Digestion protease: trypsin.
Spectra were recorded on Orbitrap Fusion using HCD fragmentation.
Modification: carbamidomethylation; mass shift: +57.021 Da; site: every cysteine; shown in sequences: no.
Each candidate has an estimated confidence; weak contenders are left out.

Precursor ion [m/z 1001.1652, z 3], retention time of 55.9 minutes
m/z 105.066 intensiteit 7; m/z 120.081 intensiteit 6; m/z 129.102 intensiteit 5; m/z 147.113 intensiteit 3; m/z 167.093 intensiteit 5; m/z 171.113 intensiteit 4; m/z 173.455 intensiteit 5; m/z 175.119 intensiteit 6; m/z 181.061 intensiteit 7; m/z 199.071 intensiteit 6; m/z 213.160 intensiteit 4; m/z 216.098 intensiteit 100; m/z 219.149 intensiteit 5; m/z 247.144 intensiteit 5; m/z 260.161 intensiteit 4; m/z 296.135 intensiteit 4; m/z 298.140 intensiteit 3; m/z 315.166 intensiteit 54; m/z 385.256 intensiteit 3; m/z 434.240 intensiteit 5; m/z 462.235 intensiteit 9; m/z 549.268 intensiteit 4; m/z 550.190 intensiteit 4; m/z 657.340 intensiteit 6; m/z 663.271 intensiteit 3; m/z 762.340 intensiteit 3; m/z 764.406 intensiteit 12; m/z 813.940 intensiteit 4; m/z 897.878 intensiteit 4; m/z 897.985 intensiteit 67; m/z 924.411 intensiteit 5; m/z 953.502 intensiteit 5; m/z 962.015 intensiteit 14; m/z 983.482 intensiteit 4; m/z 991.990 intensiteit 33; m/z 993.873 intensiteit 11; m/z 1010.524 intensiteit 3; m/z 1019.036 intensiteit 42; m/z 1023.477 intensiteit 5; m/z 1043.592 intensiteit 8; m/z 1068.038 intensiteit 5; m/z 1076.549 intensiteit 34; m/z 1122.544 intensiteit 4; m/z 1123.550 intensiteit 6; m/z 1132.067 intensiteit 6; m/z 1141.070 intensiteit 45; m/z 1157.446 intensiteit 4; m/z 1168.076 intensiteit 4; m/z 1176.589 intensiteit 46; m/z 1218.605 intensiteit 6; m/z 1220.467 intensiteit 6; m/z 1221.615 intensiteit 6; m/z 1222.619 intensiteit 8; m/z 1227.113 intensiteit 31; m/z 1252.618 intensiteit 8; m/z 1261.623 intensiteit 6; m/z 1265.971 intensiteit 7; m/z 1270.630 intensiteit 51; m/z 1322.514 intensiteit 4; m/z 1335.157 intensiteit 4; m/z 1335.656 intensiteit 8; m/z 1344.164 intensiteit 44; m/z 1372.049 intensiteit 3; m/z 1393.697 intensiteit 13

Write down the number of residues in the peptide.
Peptide length = 27 residues.

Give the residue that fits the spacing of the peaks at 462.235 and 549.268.
Spacing 87.033 -> serine (S), residue mass 87.032.

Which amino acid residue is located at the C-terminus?
R = arginine.

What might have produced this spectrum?
SQVFSTAEDNQPAVTIHALQGEREFAR
ID confidence: 0.99

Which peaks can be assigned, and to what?
216.098	b2
897.985	y16(2+)
315.166	b3
1270.630	y23(2+)
1141.070	y20(2+)
1344.164	y24(2+)
1019.036	y18(2+)
1076.549	y19(2+)
1227.113	y22(2+)
962.015	y17(2+)
1393.697	y25(2+)
764.406	y13(2+)
462.235	b4
1335.656	y24-17(2+)
1132.067	y20-18(2+)
175.119	y1
657.340	y11(2+)
1218.605	y22-17(2+)
1261.623	y23-18(2+)
199.071	b2-17
120.081	immonium F
953.502	y17-17(2+)
219.149	int. VF-28
247.144	int. VF
1068.038	y19-17(2+)
434.240	a4
171.113	int. AV
549.268	b5
813.940	y14(2+)
1335.157	y24-18(2+)
1168.076	y21-17(2+)
298.140	b3-17
1010.524	y18-17(2+)